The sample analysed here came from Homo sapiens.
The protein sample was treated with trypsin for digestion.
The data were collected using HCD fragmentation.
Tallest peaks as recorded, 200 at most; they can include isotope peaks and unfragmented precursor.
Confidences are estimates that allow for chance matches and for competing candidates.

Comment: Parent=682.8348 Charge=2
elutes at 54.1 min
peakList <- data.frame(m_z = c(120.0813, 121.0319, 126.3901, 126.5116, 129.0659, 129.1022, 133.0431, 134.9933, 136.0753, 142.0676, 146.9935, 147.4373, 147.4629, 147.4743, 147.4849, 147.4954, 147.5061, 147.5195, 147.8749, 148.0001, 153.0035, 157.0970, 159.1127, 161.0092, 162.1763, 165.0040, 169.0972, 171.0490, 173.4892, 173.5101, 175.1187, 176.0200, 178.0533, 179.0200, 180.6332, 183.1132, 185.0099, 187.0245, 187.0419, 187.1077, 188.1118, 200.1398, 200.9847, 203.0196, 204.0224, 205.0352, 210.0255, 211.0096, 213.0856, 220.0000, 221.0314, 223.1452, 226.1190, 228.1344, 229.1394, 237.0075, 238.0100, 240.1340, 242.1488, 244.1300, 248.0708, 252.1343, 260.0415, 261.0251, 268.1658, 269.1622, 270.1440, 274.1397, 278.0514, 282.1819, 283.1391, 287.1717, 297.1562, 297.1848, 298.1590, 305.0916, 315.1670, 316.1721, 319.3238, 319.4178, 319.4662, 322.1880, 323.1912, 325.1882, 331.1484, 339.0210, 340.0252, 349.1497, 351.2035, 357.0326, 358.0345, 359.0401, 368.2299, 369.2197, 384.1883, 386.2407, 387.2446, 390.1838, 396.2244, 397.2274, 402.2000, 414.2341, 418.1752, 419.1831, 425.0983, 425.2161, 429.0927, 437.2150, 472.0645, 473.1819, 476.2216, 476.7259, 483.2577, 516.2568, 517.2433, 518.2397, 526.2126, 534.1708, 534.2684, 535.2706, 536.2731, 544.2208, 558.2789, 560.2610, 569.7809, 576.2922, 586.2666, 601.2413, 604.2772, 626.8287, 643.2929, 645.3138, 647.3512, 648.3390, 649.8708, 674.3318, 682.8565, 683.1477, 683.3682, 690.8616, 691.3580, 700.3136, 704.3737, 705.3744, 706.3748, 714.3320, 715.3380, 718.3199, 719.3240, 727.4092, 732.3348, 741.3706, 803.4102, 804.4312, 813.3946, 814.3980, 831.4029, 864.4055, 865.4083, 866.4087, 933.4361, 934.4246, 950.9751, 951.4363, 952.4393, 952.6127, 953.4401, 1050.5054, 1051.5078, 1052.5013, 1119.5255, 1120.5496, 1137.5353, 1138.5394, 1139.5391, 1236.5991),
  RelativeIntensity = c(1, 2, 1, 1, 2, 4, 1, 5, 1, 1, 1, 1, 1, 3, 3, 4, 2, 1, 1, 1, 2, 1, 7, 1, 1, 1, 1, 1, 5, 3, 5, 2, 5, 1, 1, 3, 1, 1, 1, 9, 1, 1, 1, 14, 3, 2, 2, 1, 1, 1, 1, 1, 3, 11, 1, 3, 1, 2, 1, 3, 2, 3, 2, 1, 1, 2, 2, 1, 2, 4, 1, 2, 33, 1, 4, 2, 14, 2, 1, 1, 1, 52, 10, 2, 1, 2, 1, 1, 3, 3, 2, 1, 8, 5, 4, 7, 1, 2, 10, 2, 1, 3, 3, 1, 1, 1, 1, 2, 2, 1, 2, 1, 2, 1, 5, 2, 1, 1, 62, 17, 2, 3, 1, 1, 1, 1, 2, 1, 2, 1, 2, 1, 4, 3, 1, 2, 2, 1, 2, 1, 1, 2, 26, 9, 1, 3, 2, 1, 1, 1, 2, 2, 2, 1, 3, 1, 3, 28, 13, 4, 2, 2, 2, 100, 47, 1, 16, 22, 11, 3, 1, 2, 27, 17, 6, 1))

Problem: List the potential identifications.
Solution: AGVSVSC(cam)GIPDFR (confidence 0.99)

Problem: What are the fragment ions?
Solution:
175.1187: y1
322.1880: y2
437.2150: y3
534.2684: y4
647.3512: y5
704.3737: y6
864.4055: y7
951.4363: y8
476.2216: y8^2
1050.5054: y9
1137.5353: y10
1236.5991: y11
129.0659: b2
228.1344: b3
315.1670: b4
414.2341: b5
718.3199: b8
831.4029: b9
516.2568: y4-18
517.2433: y4-17
1119.5255: y10-18
560.2610: y10-18^2
297.1562: b4-18
396.2244: b5-18
483.2577: b6-18
643.2929: b7-18
700.3136: b8-18
813.3946: b9-18
200.1398: a3
287.1717: a4
386.2407: a5
803.4102: a9
129.1022: internal GV-28
157.0970: internal GV
159.1127: internal VS-28
169.0972: internal VS-18
187.1077: internal VS
213.0856: internal PD
226.1190: internal GVS-18
244.1300: internal GVS
248.0708: internal SC(cam)
268.1658: internal GIP
274.1397: internal SVS
305.0916: internal SC(cam)G
418.1752: internal SC(cam)GI
120.0813: immonium F
133.0431: immonium C(cam)
188.1118: internal VS 13C
229.1394: b3 13C
298.1590: b4-18 13C
316.1721: b4 13C
323.1912: y2 13C
387.2446: a5 13C
397.2274: b5-18 13C
476.7259: y8^2 13C
535.2706: y4 13C
536.2731: y4 13C2
705.3744: y6 13C
706.3748: y6 13C2
719.3240: b8 13C
814.3980: b9-18 13C
865.4083: y7 13C
866.4087: y7 13C2
952.4393: y8 13C
953.4401: y8 13C2
1051.5078: y9 13C
1138.5394: y10 13C
1139.5391: y10 13C2

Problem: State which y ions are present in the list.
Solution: y1, y2, y3, y4, y5, y6, y7, y8, y9, y10 and y11.

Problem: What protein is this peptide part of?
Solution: NAD-dependent protein deacetylase sirtuin-1 (SIRT1, Q96EB6), residues 262 to 274.

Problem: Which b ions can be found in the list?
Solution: b2, b3, b4, b5, b8 and b9.